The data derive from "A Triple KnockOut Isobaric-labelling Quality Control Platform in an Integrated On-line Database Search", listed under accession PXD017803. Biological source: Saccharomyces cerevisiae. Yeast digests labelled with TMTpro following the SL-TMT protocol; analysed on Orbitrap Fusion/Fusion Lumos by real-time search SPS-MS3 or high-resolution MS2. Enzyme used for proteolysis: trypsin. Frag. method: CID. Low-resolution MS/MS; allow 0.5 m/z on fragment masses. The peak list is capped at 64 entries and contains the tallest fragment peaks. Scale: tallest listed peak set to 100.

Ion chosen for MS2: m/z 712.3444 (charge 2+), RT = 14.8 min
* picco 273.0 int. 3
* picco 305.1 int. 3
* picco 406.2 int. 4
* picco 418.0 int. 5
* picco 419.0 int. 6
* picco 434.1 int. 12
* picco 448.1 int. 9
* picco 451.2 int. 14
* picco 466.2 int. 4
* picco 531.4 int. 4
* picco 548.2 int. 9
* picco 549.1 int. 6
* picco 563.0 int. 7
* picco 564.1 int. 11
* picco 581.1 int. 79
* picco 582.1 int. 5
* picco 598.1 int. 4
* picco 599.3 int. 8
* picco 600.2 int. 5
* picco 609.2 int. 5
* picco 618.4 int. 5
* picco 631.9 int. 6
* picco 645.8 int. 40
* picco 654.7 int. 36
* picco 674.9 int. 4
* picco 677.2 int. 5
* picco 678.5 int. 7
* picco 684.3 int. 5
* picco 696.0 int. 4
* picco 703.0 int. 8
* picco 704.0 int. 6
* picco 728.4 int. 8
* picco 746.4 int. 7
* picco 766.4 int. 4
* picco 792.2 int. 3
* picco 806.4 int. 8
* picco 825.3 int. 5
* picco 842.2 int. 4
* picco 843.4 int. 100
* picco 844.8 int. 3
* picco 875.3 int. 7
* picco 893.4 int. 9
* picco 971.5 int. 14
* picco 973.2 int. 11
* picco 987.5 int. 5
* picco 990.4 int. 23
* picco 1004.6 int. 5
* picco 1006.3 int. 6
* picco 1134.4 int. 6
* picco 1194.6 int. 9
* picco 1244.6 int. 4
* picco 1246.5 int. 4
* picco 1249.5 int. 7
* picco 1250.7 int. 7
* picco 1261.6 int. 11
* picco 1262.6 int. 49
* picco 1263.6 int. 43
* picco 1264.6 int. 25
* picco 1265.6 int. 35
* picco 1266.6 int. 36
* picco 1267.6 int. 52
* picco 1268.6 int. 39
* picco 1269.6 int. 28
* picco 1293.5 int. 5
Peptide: [+304.2054]-EFFDQYRD
Chance of being right: 99%
Explained intensity: 34%; Protein: Alanine aminotransferase, mitochondrial (ALT1, P52893); Position in protein: 585-592; Species: Saccharomyces cerevisiae; Precursor neutral mass: 1422.674 Da; Order not fixed by the main ion series: none
Peak identities:
* picco 273.0 int. 3 y2-NH3
* picco 305.1 int. 3 n/a
* picco 406.2 int. 4 a1
* picco 418.0 int. 5 n/a
* picco 419.0 int. 6 n/a
* picco 434.1 int. 12 b1
* picco 448.1 int. 9 n/a
* picco 451.2 int. 14 n/a
* picco 466.2 int. 4 n/a
* picco 531.4 int. 4 n/a
* picco 548.2 int. 9 n/a
* picco 549.1 int. 6 n/a
* picco 563.0 int. 7 n/a
* picco 564.1 int. 11 n/a
* picco 581.1 int. 79 y4
* picco 582.1 int. 5 y4 M+1
* picco 598.1 int. 4 n/a
* picco 599.3 int. 8 n/a
* picco 600.2 int. 5 n/a
* picco 609.2 int. 5 n/a
* picco 618.4 int. 5 n/a
* picco 631.9 int. 6 n/a
* picco 645.8 int. 40 b7++
* picco 654.7 int. 36 n/a
* picco 674.9 int. 4 n/a
* picco 677.2 int. 5 n/a
* picco 678.5 int. 7 n/a
* picco 684.3 int. 5 n/a
* picco 696.0 int. 4 n/a
* picco 703.0 int. 8 n/a
* picco 704.0 int. 6 n/a
* picco 728.4 int. 8 b3
* picco 746.4 int. 7 n/a
* picco 766.4 int. 4 n/a
* picco 792.2 int. 3 n/a
* picco 806.4 int. 8 n/a
* picco 825.3 int. 5 n/a
* picco 842.2 int. 4 n/a
* picco 843.4 int. 100 y6 or b4
* picco 844.8 int. 3 n/a
* picco 875.3 int. 7 n/a
* picco 893.4 int. 9 n/a
* picco 971.5 int. 14 b5
* picco 973.2 int. 11 y7-NH3
* picco 987.5 int. 5 n/a
* picco 990.4 int. 23 y7
* picco 1004.6 int. 5 n/a
* picco 1006.3 int. 6 n/a
* picco 1134.4 int. 6 b6
* picco 1194.6 int. 9 n/a
* picco 1244.6 int. 4 n/a
* picco 1246.5 int. 4 n/a
* picco 1249.5 int. 7 n/a
* picco 1250.7 int. 7 n/a
* picco 1261.6 int. 11 n/a
* picco 1262.6 int. 49 n/a
* picco 1263.6 int. 43 n/a
* picco 1264.6 int. 25 n/a
* picco 1265.6 int. 35 n/a
* picco 1266.6 int. 36 n/a
* picco 1267.6 int. 52 n/a
* picco 1268.6 int. 39 n/a
* picco 1269.6 int. 28 n/a
* picco 1293.5 int. 5 n/a